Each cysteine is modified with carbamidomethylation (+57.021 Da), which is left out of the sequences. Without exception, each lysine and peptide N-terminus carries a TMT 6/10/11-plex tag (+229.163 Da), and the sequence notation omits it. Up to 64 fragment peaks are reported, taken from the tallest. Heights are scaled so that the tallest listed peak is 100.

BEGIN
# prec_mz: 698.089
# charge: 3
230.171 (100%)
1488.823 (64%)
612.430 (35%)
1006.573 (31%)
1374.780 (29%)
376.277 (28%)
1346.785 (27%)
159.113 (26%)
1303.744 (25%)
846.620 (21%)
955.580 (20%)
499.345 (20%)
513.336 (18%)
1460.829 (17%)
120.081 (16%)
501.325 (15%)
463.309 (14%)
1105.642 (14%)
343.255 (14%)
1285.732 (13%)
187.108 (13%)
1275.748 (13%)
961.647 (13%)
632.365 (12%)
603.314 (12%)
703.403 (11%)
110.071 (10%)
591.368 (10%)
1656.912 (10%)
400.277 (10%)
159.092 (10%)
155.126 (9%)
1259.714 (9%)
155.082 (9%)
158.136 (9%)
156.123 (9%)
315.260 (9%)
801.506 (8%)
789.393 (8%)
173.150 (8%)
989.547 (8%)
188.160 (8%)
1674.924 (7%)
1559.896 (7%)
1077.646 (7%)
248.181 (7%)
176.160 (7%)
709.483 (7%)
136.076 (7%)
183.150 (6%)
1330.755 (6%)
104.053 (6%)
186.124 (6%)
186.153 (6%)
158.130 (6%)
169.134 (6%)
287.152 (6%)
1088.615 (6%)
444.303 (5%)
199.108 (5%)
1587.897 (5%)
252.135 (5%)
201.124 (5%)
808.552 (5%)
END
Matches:
#1 GLVLPVGGGSAPGPLQSK [0.98]
Elemental formula: C89[13C]8H164N22[15N]2O26
Monoisotopic mass: 2091.2458 Da
Intensity explained: 29%
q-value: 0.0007
Protein's organism: Homo sapiens
Observed mass: 2091.245 Da
Order taken from the database: G1-L2, G7-A11, P12-G13, P14-L15
Assigned peaks:
230.171 intact tag
376.277 y1
400.277 b2
463.309 y2
499.345 b3
591.368 y3
612.430 b4
709.483 b5
801.506 y5
808.552 b6
955.580 y7

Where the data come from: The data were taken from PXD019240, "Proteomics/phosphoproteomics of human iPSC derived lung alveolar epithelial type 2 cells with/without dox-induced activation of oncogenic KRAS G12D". organism=Homo sapiens. Conditions of this sample: strain: iPSC line with NKX2-1 GFP and SFTPC tdTomato reporters; material: iPSC-derived alveolar epithelial type 2 cells; genotype: doxycycline-inducible KRAS G12D in AAVS1; extract: whole proteome; tmt mix: doxycycline vs vehicle. Digestion: trypsin. The spectra were recorded on Q Exactive HF-X. The software merged each recognised isotope cluster into one peak at charge 1.